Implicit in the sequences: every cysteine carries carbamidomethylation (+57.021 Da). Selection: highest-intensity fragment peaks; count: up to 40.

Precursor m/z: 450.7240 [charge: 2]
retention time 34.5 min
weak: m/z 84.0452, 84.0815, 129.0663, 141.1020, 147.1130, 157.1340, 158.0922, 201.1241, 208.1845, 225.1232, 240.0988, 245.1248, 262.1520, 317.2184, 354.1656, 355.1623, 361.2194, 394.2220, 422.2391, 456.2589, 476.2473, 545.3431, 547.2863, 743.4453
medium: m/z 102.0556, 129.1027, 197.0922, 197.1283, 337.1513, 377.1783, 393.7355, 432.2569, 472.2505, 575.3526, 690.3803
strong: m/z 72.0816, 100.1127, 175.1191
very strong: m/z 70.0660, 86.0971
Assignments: [(72.0816, "Imm-V"), (84.0452, "a1"), (86.0971, "Imm-L/I"), (102.0556, "Imm-E"), (158.0922, "y1-17"), (175.1191, "y1"), (197.1283, "a2"), (225.1232, "b2"), (354.1656, "b3"), (377.1783, "y3"), (476.2473, "y4"), (547.2863, "y5")]
Top candidate: [Gln->pyro-Glu]-QLEAVSDR (very high)
Elemental formula: C37H61N11O15 | Calculated mass: 899.4349 Da | Mass error: -1.6 ppm | Share of listed intensity explained: 44% | Backbone bonds with an ion: 5 of 7 | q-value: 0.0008 | Neutral mass: 899.433 Da | Order taken from the database: Q1-L2, S6-D7

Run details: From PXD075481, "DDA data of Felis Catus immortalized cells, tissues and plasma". Organism(s): Felis catus. Sample conditions: material: brain tissue; health: healthy. The proteins underwent trypsin digestion. Setup: Q Exactive HF, HCD.